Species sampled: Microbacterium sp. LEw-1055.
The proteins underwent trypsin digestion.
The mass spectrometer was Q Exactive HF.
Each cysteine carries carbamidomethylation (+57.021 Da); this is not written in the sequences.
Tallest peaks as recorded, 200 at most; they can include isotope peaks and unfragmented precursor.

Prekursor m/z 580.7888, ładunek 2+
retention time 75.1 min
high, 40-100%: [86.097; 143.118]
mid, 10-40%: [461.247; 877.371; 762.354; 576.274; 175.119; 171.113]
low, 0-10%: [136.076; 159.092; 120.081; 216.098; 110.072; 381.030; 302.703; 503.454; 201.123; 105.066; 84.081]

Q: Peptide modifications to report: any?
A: None.

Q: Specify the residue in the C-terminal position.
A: R, that is, arginine.

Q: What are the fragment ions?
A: imm L/I = 86.097, a2 = 143.118, y4 = 461.247, y6 = 762.354, y5 = 576.274, y1 = 175.119, b2 = 171.113, imm W = 159.092, int TN = 216.098

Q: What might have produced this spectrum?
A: GLIDWDATNR, 0.99

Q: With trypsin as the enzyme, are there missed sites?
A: None were missed.